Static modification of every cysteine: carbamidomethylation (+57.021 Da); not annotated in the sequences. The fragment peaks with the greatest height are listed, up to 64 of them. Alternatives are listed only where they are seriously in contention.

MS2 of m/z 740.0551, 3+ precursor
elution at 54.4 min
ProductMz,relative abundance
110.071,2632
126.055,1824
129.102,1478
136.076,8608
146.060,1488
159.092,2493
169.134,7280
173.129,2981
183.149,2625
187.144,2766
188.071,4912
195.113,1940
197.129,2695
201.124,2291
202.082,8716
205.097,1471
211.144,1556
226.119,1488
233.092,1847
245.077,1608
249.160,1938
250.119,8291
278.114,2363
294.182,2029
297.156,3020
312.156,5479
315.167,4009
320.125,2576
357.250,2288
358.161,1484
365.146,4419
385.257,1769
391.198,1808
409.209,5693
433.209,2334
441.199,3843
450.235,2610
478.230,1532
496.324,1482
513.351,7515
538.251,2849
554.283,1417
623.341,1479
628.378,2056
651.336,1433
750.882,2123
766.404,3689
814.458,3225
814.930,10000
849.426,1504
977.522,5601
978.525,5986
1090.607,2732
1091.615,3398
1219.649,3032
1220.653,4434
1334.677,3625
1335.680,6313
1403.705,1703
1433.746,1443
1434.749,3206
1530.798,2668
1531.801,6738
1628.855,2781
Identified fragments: 357.250 = y3 | 513.351 = y4 | 628.378 = y5 | 814.458 = y6 | 977.522 = y7 | 1090.607 = y8 | 1219.649 = y9 | 1334.677 = y10 | 1433.746 = y11 | 1530.798 = y12 | 201.124 = b2 | 315.167 = b3 | 478.230 = b4 | 129.102 = y1-H2O | 496.324 = y4-NH3 | 297.156 = b3-H2O | 173.129 = a2 | 450.235 = a4 | 294.182 = int. PPV | 312.156 = int. PVD | 358.161 = int. DEL | 365.146 = int. SNY | 391.198 = int. NYL | 409.209 = int. PPVD | 441.199 = int. PVDE | 538.251 = int. PPVDE | 554.283 = int. PVDEL | 651.336 = int. PPVDEL | 136.076 = imm. Y | 159.092 = imm. W | 978.525 = y7 13C | 1091.615 = y8 13C | 1220.653 = y9 13C
Candidates: {"LSNYLPPVDELYWDRPIK": "99%"}
Precursor mass error: -1.6 ppm; Intensity explained: 51%; Bonds covered: 13 of 17; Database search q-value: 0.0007; Neutral mass: 2217.143 Da; Order not shown by the fragments: L1-S2, L5-P6, P16-K18

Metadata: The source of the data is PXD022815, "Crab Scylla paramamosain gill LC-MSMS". The sample comes from Scylla paramamosain. Gill proteins extracted with 8 M urea and sonication, cleaned up, separated by SDS-PAGE in five fractions, in-gel trypsin digestion, fractions pooled; C18 nanoLC with 194 min gradient on Orbitrap Fusion Lumos, DDA HCD; MaxQuant LFQ. Digestion: trypsin. Instrument = Orbitrap Fusion Lumos; fragmentation = HCD.